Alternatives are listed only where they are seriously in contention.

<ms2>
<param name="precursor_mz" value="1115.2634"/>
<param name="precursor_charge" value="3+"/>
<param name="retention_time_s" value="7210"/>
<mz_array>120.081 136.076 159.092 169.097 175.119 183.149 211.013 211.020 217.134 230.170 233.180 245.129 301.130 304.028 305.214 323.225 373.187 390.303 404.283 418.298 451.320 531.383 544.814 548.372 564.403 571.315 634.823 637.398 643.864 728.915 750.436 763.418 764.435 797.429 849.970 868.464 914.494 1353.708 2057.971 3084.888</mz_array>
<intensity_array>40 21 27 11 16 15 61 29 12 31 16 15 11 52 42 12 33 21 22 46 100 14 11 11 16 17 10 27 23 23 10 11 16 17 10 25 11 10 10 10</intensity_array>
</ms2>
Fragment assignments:
| m/z | ion |
|---|---|
| 451.320 | y1 |
| 305.214 | cleaved tag |
| 120.081 | Imm-F |
| 373.187 | VC[Carbamidomethyl]L internal |
| 159.092 | Imm-W |
| 637.398 | y2 |
| 868.464 | y4 |
| 728.915 | b11 2+ |
| 643.864 | b9 2+ |
| 136.076 | Imm-Y |
| 797.429 | y3 |
| 764.435 | b12 2+ |
| 914.494 | b14 2+ |
Possible sequences:
1. [TMTpro]-REPLGVC[Carbamidomethyl]LGIGAWNYPFQIAC[Carbamidomethyl]WK[TMTpro]	0.90
PTMs: a TMTpro tag on the N-terminus, carbamidomethylation on C7, carbamidomethylation on C21 and a TMTpro tag on K23
Formula: C143[13C]14H237N35[15N]4O37S2
Explained intensity: 44%
Neutral mass: 3342.768 Da

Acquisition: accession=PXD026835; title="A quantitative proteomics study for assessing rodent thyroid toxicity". The sample was sourced from Rattus norvegicus. Conditions of this sample: strain: Wistar (RjHan:WI), male; material: liver; fraction: 1. Proteins were digested with trypsin. Spectra were acquired by HCD fragmentation; the instrument was Q Exactive HF.